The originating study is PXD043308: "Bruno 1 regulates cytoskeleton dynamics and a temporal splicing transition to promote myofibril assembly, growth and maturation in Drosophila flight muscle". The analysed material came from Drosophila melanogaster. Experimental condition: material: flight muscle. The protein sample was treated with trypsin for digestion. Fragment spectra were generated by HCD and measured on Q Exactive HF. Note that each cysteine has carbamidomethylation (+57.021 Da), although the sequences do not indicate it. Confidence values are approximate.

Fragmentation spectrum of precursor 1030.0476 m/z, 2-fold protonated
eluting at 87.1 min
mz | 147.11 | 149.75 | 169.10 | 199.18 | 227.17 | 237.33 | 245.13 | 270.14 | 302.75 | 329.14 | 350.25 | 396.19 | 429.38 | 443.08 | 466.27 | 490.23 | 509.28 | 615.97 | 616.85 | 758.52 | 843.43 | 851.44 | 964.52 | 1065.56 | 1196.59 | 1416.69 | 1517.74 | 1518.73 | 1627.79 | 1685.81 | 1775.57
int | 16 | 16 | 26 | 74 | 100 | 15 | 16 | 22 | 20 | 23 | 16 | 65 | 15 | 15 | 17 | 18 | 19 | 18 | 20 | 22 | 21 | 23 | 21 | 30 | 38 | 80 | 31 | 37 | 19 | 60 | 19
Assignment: ILFPATGYMTLAWQTFAK 90%
Modified residues: none; Formula: C100H147N21O24S; Theoretical neutral mass: 2058.0649 Da; Mass error: +7.7 ppm; Backbone bonds with an ion: 10 of 17; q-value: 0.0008; Precursor neutral mass: 2058.081 Da
Matched peaks: y1 (147.11), y4 (466.27), y7 (851.44), y8 (964.52), y9 (1065.56), y10 (1196.59), y12 (1416.69), y13 (1517.74), y15 (1685.81), y15^2+ (843.43), b2 (227.17), a2 (199.18), internal PA (169.10), internal FP (245.13), internal PAT (270.14), internal PATGY (490.23), y13 M+1 (1518.73)